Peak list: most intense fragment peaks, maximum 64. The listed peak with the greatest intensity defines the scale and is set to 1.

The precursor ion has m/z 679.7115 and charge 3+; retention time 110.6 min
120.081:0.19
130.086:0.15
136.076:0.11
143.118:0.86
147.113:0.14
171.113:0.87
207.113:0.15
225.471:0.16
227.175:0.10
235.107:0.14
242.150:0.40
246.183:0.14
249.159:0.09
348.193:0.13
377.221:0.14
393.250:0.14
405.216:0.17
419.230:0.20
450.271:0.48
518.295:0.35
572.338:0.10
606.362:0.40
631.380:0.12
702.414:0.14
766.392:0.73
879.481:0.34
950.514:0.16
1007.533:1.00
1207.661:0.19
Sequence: AVAYIIAQSLGAIC(+57.02)GVGFVK - very strong
Calculated mass: 2036.1129 Da; Mass error: -0.1 ppm; Matched intensity: 93%; Cleavages seen: 16 of 19; Precursor neutral mass: 2036.113 Da; Stretches of unproven order: A1-V2, S9-L10, G15-V16
Marked peaks: 1007.533: y10 | 171.113: b2 | 143.118: a2 | 766.392: y7 | 450.271: y4 | 242.150: b3 | 606.362: y6 | 518.295: b5 | 879.481: y8 | 1207.661: y12 | 120.081: imm. F | 405.216: b4 | 950.514: y9 | 130.086: y1-17 | 207.113: internal-AY-28 | 702.414: b7 | 393.250: y3 | 235.107: internal-AY | 147.113: y1 | 377.221: a4 | 246.183: y2 | 348.193: internal-AYI | 631.380: b6 | 136.076: imm. Y | 227.175: internal-II

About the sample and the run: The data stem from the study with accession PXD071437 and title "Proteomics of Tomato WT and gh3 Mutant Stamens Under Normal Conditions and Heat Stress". Sample species: Solanum lycopersicum. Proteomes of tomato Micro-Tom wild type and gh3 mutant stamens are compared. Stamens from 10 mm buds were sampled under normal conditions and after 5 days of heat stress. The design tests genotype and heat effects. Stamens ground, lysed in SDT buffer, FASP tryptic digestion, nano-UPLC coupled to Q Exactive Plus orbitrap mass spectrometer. Conditions of this sample: strain: Micro-Tom; material: stamens from 10 mm floral buds. The protease used was trypsin.